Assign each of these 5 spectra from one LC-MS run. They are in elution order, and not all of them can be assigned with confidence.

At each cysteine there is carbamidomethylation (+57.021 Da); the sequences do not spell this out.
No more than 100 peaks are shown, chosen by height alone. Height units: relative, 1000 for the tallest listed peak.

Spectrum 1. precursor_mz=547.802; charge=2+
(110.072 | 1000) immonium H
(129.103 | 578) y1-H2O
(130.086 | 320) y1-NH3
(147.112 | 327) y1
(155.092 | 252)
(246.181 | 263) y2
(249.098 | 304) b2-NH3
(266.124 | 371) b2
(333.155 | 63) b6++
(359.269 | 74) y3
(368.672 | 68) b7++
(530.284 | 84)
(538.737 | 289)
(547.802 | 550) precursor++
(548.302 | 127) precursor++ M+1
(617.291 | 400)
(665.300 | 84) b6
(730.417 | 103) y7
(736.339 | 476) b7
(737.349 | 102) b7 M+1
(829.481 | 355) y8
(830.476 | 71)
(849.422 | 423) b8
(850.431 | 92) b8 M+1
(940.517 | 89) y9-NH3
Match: HQVENGALVK
Conf.: very strong, 99%

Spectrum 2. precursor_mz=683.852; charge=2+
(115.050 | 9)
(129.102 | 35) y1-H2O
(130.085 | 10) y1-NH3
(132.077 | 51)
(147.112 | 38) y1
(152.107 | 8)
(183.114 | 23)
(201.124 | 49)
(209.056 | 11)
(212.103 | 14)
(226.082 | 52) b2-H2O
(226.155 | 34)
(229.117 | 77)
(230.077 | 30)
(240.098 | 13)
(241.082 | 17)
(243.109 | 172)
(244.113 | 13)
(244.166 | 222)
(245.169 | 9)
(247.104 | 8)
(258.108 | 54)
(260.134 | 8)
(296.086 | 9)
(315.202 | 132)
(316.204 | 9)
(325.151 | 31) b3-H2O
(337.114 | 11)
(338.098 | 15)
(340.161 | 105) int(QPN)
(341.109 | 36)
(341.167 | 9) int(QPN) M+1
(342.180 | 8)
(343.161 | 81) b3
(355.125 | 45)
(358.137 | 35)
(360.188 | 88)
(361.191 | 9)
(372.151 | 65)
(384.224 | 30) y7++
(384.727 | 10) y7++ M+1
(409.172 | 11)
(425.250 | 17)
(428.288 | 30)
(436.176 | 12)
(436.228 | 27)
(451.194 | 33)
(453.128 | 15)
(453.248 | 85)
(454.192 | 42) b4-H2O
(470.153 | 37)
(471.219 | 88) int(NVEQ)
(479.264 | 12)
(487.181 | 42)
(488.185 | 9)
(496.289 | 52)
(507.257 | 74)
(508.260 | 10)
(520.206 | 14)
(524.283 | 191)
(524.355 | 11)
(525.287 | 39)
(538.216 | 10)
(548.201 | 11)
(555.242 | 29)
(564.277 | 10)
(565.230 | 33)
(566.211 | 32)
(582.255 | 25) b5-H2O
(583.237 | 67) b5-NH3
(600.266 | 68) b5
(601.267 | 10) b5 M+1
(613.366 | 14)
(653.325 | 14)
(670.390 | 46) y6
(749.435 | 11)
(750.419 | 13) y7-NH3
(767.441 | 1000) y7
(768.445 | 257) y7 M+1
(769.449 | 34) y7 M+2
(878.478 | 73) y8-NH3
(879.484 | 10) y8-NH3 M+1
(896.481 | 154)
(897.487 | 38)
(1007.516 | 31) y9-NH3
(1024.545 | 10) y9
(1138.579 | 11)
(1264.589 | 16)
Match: ENVEQPNNVPVK
Conf.: weak, 60%
Close rivals: ENVEQPNNVVPK [very weak, 15%]; ENVQEPNNVPVK [very weak, 15%]

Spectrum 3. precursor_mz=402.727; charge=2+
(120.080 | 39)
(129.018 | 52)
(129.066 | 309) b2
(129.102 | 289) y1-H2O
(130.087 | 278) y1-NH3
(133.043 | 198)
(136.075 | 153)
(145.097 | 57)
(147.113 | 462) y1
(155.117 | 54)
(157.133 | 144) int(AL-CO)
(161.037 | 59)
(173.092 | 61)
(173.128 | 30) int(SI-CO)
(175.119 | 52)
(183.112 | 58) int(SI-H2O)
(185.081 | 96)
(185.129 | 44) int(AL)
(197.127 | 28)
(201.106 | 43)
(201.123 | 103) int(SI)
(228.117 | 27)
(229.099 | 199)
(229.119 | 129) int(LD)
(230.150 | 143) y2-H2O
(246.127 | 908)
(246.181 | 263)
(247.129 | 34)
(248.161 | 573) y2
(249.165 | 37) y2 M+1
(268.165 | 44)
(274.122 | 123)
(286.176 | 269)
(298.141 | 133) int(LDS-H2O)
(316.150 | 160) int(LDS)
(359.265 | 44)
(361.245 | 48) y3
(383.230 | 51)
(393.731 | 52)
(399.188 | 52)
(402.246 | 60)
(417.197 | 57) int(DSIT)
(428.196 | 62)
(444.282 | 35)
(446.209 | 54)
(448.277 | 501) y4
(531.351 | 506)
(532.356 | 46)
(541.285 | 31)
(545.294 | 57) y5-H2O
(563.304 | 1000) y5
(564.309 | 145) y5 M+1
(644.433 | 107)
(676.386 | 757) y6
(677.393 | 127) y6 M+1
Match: GALDSITK
Conf.: very strong, 99%

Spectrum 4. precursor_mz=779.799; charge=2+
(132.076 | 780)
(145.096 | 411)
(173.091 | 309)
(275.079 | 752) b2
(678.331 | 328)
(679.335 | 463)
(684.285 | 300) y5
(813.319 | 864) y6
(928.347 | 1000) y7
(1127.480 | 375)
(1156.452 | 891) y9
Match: NCQDIDECSFDR
Conf.: strong, 90%

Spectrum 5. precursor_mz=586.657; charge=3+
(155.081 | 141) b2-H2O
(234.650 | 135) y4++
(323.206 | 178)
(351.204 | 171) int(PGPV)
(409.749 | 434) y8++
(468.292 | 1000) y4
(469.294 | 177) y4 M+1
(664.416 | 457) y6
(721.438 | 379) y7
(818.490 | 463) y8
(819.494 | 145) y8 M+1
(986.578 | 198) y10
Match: ATSSPAGSIPAPGPVPPVR
Conf.: strong, 90%

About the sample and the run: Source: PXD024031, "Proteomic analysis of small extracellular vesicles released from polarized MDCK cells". The sample comes from Canis lupus familiaris. The study asks whether polarized epithelial cells release distinct types of small extracellular vesicles from their apical and basolateral sides. Small extracellular vesicles were isolated from the conditioned media of polarized MDCK cells grown on culture inserts and analysed by shotgun proteomics. Conditions of this sample: strain: MDCK; material: small extracellular vesicles (100,000 g pellet) from conditioned medium; medium: culture medium without fetal bovine serum. Proteolysis: trypsin. Analysis was carried out on Q Exactive.